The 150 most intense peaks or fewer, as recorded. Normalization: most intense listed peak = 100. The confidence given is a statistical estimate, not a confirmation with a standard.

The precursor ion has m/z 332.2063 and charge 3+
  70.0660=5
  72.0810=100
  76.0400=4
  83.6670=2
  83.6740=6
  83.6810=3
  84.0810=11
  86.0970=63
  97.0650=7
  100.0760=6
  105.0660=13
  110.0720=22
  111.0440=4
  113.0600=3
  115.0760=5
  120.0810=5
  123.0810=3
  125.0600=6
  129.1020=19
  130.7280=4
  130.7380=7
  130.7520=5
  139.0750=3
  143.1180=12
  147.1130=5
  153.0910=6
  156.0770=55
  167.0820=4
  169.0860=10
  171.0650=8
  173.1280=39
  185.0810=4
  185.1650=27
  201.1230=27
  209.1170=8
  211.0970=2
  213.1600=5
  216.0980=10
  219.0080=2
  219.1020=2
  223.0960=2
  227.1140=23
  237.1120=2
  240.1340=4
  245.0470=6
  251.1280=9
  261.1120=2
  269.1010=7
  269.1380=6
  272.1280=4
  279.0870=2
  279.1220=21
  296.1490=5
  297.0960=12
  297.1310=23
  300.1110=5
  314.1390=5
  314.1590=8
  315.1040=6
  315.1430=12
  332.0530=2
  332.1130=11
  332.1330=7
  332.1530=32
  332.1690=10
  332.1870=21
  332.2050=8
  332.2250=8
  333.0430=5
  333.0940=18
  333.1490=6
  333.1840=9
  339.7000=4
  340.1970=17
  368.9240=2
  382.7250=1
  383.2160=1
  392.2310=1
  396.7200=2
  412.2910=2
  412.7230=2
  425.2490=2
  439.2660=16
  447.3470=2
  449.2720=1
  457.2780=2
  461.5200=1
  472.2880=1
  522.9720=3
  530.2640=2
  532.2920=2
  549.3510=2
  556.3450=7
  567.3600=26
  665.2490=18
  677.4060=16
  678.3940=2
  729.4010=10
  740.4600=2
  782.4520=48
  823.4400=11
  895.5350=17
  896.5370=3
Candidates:
- VLSQKVIAH - secure
Calculated monoisotopic mass: 993.5971 Da; Precursor mass error: -0.0 ppm; Explained intensity: 51%; Bond coverage: 7 of 8; Protein: 5-formyltetrahydrofolate cyclo-ligase (MTHFS, P49914); Protein positions: 35-43; Measured neutral mass: 993.597 Da
Peak annotations: 156.08 y1 +H, 227.11 y2 +A, 340.20 y3 +I, 439.27 y4 +V, 567.36 y5 +K, 782.45 y7 +SQ, 895.54 y8 +L, 213.16 b2 +VL, 556.35 b5 +SQK, 678.39 y6-NH3, 339.70 y6-NH3²⁺, 382.73 y7-H2O²⁺, 383.22 y7-NH3²⁺, 185.17 a2, 332.21 precursor³⁺, 173.13 LS-CO internal, 201.12 LS internal, 216.10 SQ internal, 412.29 KVIA internal, 457.28 LSQK internal, 72.08 imm V, 84.08 imm K-NH3, 86.10 imm L/I, 110.07 imm H, 896.54 y8 isotope

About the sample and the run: Species of origin: Homo sapiens. Experimental condition: material: leukemic blasts; clinical group: acute myeloid leukemia; extract: MHC class I peptides. The analysis was done without digesting the sample with a protease. Acquisition was done on Q Exactive HF.